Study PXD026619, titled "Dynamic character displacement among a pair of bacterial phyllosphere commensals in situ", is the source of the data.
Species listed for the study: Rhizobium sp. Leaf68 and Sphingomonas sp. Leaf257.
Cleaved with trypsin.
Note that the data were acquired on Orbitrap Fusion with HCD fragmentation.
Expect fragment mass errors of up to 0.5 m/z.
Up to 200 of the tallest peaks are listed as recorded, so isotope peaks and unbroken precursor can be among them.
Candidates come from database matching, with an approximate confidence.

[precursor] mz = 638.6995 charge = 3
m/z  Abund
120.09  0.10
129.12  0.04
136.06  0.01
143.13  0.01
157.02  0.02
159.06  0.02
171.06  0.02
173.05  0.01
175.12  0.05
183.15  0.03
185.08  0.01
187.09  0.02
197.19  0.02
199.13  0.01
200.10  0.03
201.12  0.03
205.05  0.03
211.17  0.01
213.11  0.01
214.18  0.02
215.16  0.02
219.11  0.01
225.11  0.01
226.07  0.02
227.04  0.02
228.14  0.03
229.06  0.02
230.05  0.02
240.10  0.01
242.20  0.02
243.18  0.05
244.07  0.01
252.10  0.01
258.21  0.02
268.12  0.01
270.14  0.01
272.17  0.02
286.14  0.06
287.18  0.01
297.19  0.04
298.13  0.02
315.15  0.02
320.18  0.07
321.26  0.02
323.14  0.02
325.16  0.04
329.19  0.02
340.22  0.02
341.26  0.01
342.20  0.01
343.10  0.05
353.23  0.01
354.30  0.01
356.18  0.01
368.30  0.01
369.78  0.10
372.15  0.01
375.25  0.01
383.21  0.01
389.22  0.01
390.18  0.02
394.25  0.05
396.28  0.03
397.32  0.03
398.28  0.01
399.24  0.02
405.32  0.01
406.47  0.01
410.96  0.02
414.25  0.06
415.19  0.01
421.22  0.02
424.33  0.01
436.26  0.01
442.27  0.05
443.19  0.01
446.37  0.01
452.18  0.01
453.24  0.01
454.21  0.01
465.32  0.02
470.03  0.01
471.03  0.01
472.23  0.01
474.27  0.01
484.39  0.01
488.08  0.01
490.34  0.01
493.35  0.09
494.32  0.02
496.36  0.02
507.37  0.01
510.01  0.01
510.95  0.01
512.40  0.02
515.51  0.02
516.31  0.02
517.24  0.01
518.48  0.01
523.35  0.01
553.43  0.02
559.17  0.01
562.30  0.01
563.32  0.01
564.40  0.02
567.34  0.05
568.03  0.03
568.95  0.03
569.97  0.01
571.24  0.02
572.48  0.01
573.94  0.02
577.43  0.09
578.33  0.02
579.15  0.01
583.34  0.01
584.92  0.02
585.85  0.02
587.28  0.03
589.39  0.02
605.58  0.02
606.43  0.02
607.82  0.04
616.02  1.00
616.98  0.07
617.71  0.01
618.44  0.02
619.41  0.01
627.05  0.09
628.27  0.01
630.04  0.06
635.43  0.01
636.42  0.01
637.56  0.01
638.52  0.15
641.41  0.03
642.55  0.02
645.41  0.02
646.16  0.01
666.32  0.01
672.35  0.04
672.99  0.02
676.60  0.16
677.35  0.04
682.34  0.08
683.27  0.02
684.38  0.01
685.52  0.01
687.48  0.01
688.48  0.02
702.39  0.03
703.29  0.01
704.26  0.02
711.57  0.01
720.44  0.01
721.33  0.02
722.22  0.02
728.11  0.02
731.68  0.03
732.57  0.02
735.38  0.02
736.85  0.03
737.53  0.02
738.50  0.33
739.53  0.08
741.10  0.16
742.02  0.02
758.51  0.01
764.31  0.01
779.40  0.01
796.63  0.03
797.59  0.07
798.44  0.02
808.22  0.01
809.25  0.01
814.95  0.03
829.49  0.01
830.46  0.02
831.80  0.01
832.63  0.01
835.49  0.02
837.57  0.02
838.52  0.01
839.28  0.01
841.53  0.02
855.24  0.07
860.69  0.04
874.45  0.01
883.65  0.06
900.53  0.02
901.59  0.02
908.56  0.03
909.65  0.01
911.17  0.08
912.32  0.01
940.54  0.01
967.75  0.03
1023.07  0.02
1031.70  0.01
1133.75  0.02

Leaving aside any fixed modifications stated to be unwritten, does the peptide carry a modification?
None.

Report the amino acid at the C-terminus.
R (arginine).

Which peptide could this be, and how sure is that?
GDLGVELPPQAVPPLQKR
Confidence in the match: 99%
Alternative assignments: none found

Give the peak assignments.
y11++ (616.02) | y6 (738.50) | y6++ (369.78) | y6 isotope (739.53) | y1 (175.12) | b4 (343.10) | b5 (442.27) | b4-H2O (325.16) | y8 (908.56) | y5 (641.41) | y7 (837.57) | y7 isotope (838.52) | b5 isotope (443.19) | y8 isotope (909.65)

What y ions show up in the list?
y1, y5, y6, y7, y8 and y11.

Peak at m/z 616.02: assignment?
What appears at m/z 616.02 is y11++, namely the last 11 residues (PPQAVPPLQKR), charge 2+.

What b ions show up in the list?
b4 and b5.